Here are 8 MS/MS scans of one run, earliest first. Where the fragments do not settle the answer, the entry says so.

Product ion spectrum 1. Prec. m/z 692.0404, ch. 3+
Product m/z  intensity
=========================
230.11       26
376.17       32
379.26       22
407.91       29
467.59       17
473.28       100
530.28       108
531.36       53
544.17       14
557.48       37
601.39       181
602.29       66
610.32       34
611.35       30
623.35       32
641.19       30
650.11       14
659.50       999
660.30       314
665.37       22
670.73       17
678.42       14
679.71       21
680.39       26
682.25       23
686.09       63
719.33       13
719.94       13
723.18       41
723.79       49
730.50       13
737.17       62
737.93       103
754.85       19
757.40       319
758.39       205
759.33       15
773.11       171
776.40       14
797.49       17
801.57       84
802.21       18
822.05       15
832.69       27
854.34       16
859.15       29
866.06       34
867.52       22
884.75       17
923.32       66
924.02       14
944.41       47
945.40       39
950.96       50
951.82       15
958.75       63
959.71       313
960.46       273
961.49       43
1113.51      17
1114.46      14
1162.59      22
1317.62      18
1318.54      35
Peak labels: 376.17: y1 | 407.91: b7++ | 473.28: y2 | 530.28: y3 | 601.39: y4 | 602.29: y4 iso1 | 659.50: y12++ or b12++ | 686.09: precursor-H2O+++ | 757.40: b6 or y6 | 773.11: b15++ | 801.57: b16++ | 866.06: y16++ | 944.41: b8-NH3
Best hit: (tmt)-GGP(ox)GSRGFP(ox)GADGVAGPK(tmt) (less likely)
Measured neutral mass: 2073.099 Da

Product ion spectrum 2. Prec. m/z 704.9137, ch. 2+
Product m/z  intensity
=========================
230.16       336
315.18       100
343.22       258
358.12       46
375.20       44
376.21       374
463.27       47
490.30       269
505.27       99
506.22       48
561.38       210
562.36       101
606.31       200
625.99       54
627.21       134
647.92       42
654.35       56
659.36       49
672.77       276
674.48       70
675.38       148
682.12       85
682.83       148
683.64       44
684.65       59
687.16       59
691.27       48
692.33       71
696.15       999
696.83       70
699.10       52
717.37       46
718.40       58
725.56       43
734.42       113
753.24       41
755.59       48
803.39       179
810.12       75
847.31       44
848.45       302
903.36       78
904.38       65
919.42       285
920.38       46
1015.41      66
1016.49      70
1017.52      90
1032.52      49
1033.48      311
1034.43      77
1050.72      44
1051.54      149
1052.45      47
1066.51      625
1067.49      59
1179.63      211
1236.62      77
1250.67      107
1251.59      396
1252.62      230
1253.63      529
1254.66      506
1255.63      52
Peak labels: 315.18: a1 | 343.22: b1 | 376.21: y1 | 490.30: b2 | 505.27: y2 | 561.38: b3 | 562.36: b3 iso1 | 606.31: y3 | 675.38: b4 | 696.15: precursor-H2O++ | 717.37: y4-NH3 | 734.42: y4 | 803.39: b5 | 848.45: y5 | 919.42: y6 | 920.38: y6 iso1 | 1015.41: b7-H2O | 1016.49: b7-NH3 | 1033.48: b7 | 1034.43: b7 iso1 | 1066.51: y7 | 1067.49: y7 iso1
Best hit: (tmt)-LFANQTEK(tmt) (almost certain)
Mods: a TMT 6/10/11-plex tag on the N-terminus and a TMT 6/10/11-plex tag on K8
Intensity explained: 51%
Measured neutral mass: 1407.813 Da
Peptide ends: one end was not made by the enzyme

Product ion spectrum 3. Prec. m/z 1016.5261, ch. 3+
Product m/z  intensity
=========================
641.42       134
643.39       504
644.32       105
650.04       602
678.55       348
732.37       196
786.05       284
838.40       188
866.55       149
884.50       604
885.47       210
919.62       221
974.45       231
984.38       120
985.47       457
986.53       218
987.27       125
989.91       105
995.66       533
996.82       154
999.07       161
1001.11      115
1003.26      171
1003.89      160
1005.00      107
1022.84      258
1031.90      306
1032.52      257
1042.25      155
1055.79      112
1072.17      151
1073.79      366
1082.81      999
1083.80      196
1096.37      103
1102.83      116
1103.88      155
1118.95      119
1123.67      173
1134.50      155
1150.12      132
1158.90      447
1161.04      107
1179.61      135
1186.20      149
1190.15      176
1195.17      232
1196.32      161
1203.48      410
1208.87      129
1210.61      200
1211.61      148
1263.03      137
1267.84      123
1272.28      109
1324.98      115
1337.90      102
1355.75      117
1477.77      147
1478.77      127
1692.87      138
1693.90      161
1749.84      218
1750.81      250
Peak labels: 643.39: y4 | 644.32: y4 iso1 | 650.04: y11++ | 678.55: y12++ | 732.37: b6 | 786.05: y15++ | 866.55: b19-H2O++ or y7-H2O | 884.50: y7 | 885.47: y7 iso1 | 919.62: y18++ | 985.47: b9 | 986.53: b9 iso1 | 1031.90: y21++ | 1073.79: b23-H2O++ | 1082.81: b23++ | 1158.90: y24++ | 1203.48: b26++ | 1210.61: b12 | 1211.61: b12 iso1 | 1337.90: y28++ | 1355.75: y12 | 1477.77: b15 | 1478.77: b15 iso1 | 1692.87: b18 | 1693.90: b18 iso1 | 1749.84: b19 | 1750.81: b19 iso1
Best hit: (tmt)-GSDGSVGPVGPAGPIGSAGPP(ox)GFP(ox)GAP(ox)GPK(tmt) (less likely)
Measured neutral mass: 3046.556 Da

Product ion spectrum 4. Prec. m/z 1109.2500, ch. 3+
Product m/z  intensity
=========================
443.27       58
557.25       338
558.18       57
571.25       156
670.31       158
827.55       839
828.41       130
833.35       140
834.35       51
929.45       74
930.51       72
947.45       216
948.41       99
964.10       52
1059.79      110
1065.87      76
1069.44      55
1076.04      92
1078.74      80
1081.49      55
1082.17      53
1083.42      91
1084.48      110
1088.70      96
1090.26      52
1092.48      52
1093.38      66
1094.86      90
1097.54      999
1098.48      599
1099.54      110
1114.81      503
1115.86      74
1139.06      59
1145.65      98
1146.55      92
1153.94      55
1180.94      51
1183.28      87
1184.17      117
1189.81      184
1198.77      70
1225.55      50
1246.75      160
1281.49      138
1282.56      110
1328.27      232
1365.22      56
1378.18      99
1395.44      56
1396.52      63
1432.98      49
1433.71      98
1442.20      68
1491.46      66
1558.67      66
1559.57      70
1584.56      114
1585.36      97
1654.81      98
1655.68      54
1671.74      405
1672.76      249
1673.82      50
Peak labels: 443.27: b2 | 571.25: b3 | 670.31: b4 | 827.55: y14++ | 833.35: b5 | 834.35: b5 iso1 | 947.45: b6 | 948.41: b6 iso1 | 964.10: b15++ | 1081.49: y19-H2O++ | 1097.54: y10 | 1098.48: y10 iso1 | 1114.81: b17++ | 1145.65: b8 | 1189.81: y21++ or b19-H2O++ | 1198.77: b19++ | 1225.55: b9-NH3 | 1246.75: y22++ | 1328.27: y23++ | 1378.18: y24++ | 1491.46: y26++ | 1671.74: b13 | 1672.76: b13 iso1
Best hit: (tmt)-NVQVYNPTPNSLDVRWDPAPGPVLQYR isolated at M+1 (highly likely)
Mods: a TMT 6/10/11-plex tag on the N-terminus
Intensity explained: 61%
Measured neutral mass: 3324.728 Da (M+1 peak)

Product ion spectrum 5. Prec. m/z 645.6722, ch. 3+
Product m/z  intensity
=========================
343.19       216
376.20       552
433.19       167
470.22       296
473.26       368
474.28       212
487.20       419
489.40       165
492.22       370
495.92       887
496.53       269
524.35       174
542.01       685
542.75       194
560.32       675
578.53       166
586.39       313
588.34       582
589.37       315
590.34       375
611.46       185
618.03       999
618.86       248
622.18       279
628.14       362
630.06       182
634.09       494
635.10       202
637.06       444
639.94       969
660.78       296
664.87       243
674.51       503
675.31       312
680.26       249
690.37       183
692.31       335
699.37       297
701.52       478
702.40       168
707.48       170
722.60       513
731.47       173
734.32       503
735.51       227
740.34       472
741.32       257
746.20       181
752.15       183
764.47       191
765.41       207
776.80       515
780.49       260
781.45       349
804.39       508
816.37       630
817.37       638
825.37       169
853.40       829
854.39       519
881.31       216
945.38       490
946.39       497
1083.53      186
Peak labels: 473.26: y7++ | 492.22: b2 | 495.92: b6++ | 542.01: y8++ | 560.32: b7++ | 588.34: y4 | 618.03: b8++ | 639.94: precursor-H2O+++ | 674.51: b9++ | 722.60: y11++ | 740.34: b4 | 741.32: b4 iso1 | 816.37: y6 | 853.40: b5 | 854.39: b5 iso1 | 945.38: y7
Best hit: (tmt)-FN(deam)TFIHEDIWNIR (almost certain)
Mods: a TMT 6/10/11-plex tag on the N-terminus and deamidation on N2
Intensity explained: 41%
Measured neutral mass: 1933.995 Da

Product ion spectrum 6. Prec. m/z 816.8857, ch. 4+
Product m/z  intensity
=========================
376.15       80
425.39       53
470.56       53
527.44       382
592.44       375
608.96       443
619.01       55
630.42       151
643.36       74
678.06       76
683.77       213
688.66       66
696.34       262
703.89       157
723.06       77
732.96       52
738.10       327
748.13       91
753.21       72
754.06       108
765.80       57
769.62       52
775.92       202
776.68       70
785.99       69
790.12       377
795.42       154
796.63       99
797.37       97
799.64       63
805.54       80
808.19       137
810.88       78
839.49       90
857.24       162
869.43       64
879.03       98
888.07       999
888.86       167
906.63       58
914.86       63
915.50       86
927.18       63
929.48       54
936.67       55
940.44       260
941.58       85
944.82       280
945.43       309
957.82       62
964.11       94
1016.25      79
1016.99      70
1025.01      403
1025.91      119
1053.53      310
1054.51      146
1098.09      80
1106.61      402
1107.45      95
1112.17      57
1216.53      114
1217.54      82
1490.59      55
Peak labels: 376.15: y1 | 425.39: y5++ | 527.44: b7++ | 592.44: y13+++ | 608.96: b8++ | 630.42: y14+++ | 683.77: y15+++ | 696.34: b4 | 703.89: y9++ | 738.10: y16+++ | 775.92: y17+++ | 810.88: y11++ | 839.49: y12++ | 857.24: y19+++ | 879.03: y13-H2O++ | 888.07: y13++ | 940.44: b6 | 941.58: b6 iso1 | 945.43: y14++ | 1025.01: y15++ | 1053.53: b7 | 1054.51: b7 iso1 | 1106.61: y16++ | 1216.53: b8 | 1217.54: b8 iso1 | 1490.59: b10
Best hit: (tmt)-FSTMPFLYC(cam)NPGDVC(cam)YYASRN(deam)DK(tmt) (highly likely)
Mods: a TMT 6/10/11-plex tag on the N-terminus, carbamidomethylation on C9, carbamidomethylation on C15, deamidation on N21 and a TMT 6/10/11-plex tag on K23
Intensity explained: 64%
Measured neutral mass: 3263.514 Da

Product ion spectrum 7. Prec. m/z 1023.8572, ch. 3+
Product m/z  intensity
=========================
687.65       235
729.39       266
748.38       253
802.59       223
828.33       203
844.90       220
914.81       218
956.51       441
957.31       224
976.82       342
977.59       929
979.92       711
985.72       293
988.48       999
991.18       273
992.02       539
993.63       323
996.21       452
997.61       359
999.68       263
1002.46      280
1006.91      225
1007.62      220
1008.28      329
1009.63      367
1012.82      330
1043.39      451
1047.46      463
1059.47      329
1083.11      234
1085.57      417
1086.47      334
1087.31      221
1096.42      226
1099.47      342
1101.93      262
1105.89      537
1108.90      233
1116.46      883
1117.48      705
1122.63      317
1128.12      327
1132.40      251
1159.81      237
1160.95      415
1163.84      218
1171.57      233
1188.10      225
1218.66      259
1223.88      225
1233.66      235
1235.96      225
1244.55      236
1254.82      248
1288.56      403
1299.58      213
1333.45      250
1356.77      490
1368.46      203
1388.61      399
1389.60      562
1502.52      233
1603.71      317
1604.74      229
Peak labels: 729.39: b4 | 748.38: y5 | 828.33: b5 | 956.51: b6 | 976.82: y17++ | 1085.57: y8 | 1086.47: y8 iso1 | 1116.46: b7 | 1117.48: b7 iso1 | 1160.95: b19++ | 1388.61: y11
Best hit: (tmt)-QELEVQC(cam)PPGVTIGFVAEHWNLC(cam)R isolated at M+1 (about even) / (tmt)-QELEVQC(cam)PPGVTIGFVAEHWN(deam)LC(cam)R (less likely)
Deamidation and a 13C precursor both add about 1 Da.
Measured neutral mass: 3068.550 Da (M+1 peak)

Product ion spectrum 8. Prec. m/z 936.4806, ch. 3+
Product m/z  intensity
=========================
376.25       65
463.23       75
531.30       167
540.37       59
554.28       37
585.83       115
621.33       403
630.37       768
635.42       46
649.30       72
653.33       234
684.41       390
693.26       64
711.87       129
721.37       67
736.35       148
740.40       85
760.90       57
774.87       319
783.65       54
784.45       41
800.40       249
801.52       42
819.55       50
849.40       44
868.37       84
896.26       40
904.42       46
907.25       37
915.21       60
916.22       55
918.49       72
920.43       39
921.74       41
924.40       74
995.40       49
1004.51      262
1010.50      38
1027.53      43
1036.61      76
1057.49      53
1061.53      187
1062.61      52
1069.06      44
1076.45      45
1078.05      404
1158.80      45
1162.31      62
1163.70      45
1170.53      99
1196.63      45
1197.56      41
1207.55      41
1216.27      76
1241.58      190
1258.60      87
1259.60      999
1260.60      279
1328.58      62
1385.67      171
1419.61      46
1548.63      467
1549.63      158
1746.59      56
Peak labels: 376.25: y1 | 463.23: y2 | 531.30: y7++ | 554.28: b7 | 585.83: b12++ | 621.33: b13++ | 630.37: y9++ | 649.30: y3 | 653.33: b8 | 684.41: b15-H2O++ | 693.26: b15++ | 711.87: y10++ | 736.35: y4 | 740.40: y11++ | 774.87: b16++ | 800.40: b9 | 801.52: b9 iso1 | 819.55: y13++ | 849.40: y5 | 1004.51: y16++ | 1027.53: b21-H2O++ | 1036.61: b21++ | 1057.49: b11 | 1061.53: y7 | 1062.61: y7 iso1 | 1069.06: y17-H2O++ | 1078.05: y17++ | 1170.53: b12 | 1207.55: b24-H2O++ | 1241.58: b13 | 1259.60: y9 | 1260.60: y9 iso1 | 1328.58: b14 | 1385.67: b15 | 1548.63: b16 | 1549.63: b16 iso1
Best hit: VPAGSAAVFPC(cam)IASGYPTPDISWSK(tmt) (almost certain)
Mods: carbamidomethylation on C11 and a TMT 6/10/11-plex tag on K25
Intensity explained: 82%
Measured neutral mass: 2806.420 Da

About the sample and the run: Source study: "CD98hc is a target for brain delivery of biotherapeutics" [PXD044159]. Species sampled: Homo sapiens. Protein cleavage by trypsin. For these measurements the instrument was Orbitrap Fusion and fragmentation was done by CID. Expect fragment mass errors of up to 0.5 m/z.